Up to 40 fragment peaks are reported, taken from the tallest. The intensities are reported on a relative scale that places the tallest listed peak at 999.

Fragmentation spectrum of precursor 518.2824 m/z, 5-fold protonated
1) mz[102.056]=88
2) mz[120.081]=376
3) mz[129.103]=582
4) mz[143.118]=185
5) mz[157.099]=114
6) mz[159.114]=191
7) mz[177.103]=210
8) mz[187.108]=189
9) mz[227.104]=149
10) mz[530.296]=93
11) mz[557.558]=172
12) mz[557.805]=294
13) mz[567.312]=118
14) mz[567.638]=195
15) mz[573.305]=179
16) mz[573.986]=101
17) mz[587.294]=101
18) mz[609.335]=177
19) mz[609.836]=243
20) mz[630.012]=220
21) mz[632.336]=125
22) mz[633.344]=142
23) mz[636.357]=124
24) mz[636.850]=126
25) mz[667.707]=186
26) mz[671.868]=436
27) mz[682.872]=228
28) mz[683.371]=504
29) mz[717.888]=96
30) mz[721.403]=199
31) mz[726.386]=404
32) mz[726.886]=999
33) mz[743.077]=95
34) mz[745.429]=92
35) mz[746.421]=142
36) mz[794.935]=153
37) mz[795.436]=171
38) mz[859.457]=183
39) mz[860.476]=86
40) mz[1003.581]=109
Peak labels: y10^2 (636.357), y11^2 +A (671.868), y12^2 +V (721.403), y13^2 +F (794.935), y13^3 (530.296), y14^2 +E (859.457), y14^3 (573.305), y16^3 +GI (630.012), y17^3 +L (667.707), y19^3 +PE (743.077), b2 +GV (157.099), b6 (587.294), a2 (129.103), imm. E (102.056), imm. F (120.081), y13^2 isotope (795.436)
Peptide call: GVGFPELGIEFVATKDNYHKLPR - strong
Theoretical neutral mass: 2586.3595 Da
Precursor mass error: +6.2 ppm
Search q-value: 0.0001
Protein: Tungsten cofactor oxidoreducase radical SAM maturase (SAMN02745219_02400, A0A1M6IQS3)
Protein positions: 205-227
Order not shown by the fragments: G1-V2, G3-F4, P5-E6, G8-I9, T14-R23

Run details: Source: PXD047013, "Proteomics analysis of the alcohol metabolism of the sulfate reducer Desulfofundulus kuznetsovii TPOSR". Species sampled: Desulfofundulus sp. TPOSR. Sample conditions: strain: TPOSR (DSM 110707); genome: GCF_011393055.1; material: cells; treatment: lactate (20 mM) as electron donor; time: mid-exponential phase. The proteins were cleaved with trypsin. MS instrument: Orbitrap Exploris 480 | fragmentation: HCD.